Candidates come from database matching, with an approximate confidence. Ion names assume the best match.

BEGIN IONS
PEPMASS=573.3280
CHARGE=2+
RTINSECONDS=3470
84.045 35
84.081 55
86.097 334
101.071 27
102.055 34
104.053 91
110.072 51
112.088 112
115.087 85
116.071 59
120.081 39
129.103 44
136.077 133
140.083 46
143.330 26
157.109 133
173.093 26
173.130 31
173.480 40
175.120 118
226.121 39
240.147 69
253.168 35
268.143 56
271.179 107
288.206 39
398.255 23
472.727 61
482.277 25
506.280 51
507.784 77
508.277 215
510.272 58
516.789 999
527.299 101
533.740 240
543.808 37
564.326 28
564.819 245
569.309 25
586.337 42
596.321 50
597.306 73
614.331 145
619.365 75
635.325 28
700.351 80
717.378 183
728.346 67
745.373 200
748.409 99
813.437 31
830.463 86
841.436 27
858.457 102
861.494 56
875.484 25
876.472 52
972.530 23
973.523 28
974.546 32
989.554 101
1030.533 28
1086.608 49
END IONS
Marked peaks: 288.206 = y(2) +RL | 619.365 = y(5) +SMI | 748.409 = y(6) +E | 861.494 = y(7) +L | 989.554 = y(8) +Q | 398.255 = b(3) +RQL | 527.299 = b(4) +E | 614.331 = b(5) +S | 745.373 = b(6) +M | 858.457 = b(7) +I | 507.784 = b(8)^2 +R | 271.179 = y(2)-NH3 | 972.530 = y(8)-NH3 | 268.143 = b(2)-NH3 | 510.272 = b(4)-NH3 | 596.321 = b(5)-H2O | 597.306 = b(5)-NH3 | 728.346 = b(6)-NH3 | 841.436 = b(7)-NH3 | 586.337 = a(5) | 717.378 = a(6) | 830.463 = a(7) | 564.326 = parent-H2O^2 | 564.819 = parent-NH3^2 | 84.045 = imm E-H2O | 86.097 = imm L/I | 101.071 = imm Q | 102.055 = imm E | 104.053 = imm M | 112.088 = imm R-NH3
Suggested sequence: RQLESMIRL
Probability: 99%
PTMs: none
Calculated mass: 1144.6387 Da
Precursor error: +2.4 ppm
Share of listed intensity explained: 47%
Protein match: DNA replication licensing factor MCM6 (MCM6, Q14566)
Protein's organism: Homo sapiens
Order not fixed by the main ion series: none

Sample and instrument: The sample is from Homo sapiens. The peptides went into the measurement without being digested by a protease. Run on Orbitrap Fusion, fragmented with HCD.